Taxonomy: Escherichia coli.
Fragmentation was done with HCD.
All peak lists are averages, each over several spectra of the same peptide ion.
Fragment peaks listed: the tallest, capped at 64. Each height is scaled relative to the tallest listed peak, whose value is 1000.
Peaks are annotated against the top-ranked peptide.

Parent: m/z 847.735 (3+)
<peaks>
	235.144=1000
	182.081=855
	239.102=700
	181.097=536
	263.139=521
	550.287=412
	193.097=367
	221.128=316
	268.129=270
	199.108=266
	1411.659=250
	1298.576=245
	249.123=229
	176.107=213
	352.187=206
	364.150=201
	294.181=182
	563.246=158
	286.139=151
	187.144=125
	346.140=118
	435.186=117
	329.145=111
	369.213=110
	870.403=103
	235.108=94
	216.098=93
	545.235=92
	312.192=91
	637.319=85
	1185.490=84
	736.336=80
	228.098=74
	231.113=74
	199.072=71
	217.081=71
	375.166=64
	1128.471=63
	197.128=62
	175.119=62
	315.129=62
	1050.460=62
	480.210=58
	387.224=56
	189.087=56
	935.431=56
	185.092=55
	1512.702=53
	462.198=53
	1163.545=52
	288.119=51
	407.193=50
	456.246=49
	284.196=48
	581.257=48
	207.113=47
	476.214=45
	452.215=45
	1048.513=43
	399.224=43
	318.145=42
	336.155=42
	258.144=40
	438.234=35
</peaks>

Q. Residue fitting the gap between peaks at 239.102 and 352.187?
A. A difference of 113.085 is observed; it matches leucine or isoleucine (L/I), residue mass 113.084.

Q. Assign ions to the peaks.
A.
int PT-H2O	181.10
y1	182.08
int SP	185.09
int TS	189.09
int TD-H2O	199.07
int PT	199.11
int FS-CO	207.11
int TD	217.08
a2	221.13
b2-H2O	231.11
int FS	235.11
y2	239.10
b2	249.12
int SPT-H2O	268.13
int GII	284.20
int SPT	286.14
int TDA	288.12
int PTL-H2O	294.18
int PTL	312.19
int DAQ	315.13
a3	336.16
b3-H2O	346.14
y3	352.19
b3	364.15
int PTLG	369.21
int SPTL	399.22
a4	407.19
b4	435.19
b5-H2O	545.24
y5	550.29
b5	563.25
y6	637.32
b17-H2O++	870.40
b10	1128.47
b11	1185.49
b12	1298.58
b13	1411.66
b14	1512.70

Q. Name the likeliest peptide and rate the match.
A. FTDAQGNQHEGIITSGTFSPTLGY, firm

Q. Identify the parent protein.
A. Aminomethyltransferase (gcvT, P27248), residues 300 to 323.